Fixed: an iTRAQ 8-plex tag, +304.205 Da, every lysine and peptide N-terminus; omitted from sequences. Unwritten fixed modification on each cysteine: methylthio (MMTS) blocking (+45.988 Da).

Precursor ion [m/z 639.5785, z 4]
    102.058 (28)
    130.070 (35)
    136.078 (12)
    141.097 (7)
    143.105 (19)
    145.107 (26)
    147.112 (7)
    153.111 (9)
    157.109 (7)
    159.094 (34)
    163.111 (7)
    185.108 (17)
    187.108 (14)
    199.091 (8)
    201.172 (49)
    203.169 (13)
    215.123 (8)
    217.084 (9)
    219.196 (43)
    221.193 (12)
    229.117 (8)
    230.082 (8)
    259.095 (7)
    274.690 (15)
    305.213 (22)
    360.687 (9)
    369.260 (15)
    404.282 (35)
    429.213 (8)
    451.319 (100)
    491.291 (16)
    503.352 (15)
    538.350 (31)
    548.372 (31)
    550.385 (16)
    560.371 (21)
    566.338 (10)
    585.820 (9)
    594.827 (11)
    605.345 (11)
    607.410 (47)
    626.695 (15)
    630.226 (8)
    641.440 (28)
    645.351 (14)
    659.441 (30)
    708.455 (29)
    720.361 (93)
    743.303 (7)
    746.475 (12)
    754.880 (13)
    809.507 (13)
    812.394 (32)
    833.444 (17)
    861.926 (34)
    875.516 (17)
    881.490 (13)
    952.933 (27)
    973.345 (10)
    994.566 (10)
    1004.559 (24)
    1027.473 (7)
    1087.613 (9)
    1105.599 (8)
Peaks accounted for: immonium W (159.094), whole tag (305.213), y1 (451.319), b1 (491.291), y2 (538.350), b3 (720.361), y10^2+ (754.880), y11^2+ (812.394), b4 (833.444), y12^2+ (861.926), y5 (881.490), b13^2+ (952.933), y6 (994.566)
Rank 1: WNDIVDFDDHLDDISK 99%
Mods: only the fixed ones | Chemical formula: C100[13C]14H171N27[15N]2O37 | Explained intensity: 35% | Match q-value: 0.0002 | Neutral mass: 2554.285 Da

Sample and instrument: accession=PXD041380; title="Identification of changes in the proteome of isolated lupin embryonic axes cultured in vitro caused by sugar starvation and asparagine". The study covers Lupinus albus and Lupinus mutabilis. Sample details: material: embryonic axes; time: 96 h in vitro culture; medium: Heller medium. Proteins were subjected to digestion with trypsin. These spectra were measured on Q Exactive.